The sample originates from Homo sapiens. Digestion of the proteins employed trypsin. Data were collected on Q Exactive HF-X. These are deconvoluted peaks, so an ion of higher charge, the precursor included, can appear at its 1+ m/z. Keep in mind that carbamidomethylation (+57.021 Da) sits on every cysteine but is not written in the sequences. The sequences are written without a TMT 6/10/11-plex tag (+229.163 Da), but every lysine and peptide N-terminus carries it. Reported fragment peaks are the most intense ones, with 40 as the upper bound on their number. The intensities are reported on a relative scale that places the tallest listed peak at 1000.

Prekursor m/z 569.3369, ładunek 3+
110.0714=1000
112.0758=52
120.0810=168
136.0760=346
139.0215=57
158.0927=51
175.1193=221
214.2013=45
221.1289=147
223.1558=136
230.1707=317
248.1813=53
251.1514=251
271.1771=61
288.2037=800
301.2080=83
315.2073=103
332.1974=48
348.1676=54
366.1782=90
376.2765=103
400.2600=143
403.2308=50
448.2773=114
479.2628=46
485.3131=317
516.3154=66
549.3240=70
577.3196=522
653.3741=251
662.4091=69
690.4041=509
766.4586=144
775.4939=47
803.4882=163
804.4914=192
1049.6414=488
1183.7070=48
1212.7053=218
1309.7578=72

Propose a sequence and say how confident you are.
AFELLHLHLDLR (confident, 99%)

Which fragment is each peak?
175.1193 is y1 | 288.2037 is y2 | 403.2308 is y3 | 516.3154 is y4 | 653.3741 is y5 | 766.4586 is y6 | 301.2080 is b1 | 448.2773 is b2 | 577.3196 is b3 | 690.4041 is b4 | 803.4882 is b5 | 158.0927 is y1-NH3 | 271.1771 is y2-NH3 | 549.3240 is a3 | 662.4091 is a4 | 775.4939 is a5 | 223.1558 is internal LH-CO | 251.1514 is internal LH | 366.1782 is internal HLD | 479.2628 is internal LHLD | 110.0714 is imm H | 120.0810 is imm F | 230.1707 is cleaved tag

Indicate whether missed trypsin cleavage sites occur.
No missed sites.

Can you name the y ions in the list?
y1, y2, y3, y4, y5 and y6.